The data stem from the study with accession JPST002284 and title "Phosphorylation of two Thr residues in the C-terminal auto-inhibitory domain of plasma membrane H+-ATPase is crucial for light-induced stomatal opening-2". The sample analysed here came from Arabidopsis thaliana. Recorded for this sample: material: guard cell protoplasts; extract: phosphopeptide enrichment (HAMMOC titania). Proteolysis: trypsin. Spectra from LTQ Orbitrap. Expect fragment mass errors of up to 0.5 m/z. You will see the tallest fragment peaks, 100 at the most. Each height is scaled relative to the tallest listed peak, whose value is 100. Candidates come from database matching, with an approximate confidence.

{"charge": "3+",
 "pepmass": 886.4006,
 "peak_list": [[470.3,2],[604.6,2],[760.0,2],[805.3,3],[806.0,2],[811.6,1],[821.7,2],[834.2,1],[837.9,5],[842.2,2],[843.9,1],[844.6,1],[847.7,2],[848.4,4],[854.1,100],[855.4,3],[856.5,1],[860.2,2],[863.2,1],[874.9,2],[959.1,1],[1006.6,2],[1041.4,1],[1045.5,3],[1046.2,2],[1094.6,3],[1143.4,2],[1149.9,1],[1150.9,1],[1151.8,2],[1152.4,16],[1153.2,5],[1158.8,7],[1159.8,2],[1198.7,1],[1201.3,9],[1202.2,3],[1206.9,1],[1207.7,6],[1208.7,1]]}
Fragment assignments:
1201.3,y20 2+
1094.6,b18 2+
1045.5,b18-H3PO4 2+
1158.8,b20-H3PO4 2+
1152.4,y19 2+ or y20-H3PO4 2+
854.1,parent-H3PO4 3+
Proposed sequence: KQPEEENGELS(ph)ESEKDYDLLPK
Est. probability: 70%
Could also be: KQPEEENGELSES(ph)EKDYDLLPK (30%)
Too few site-determining ions to place the modification firmly.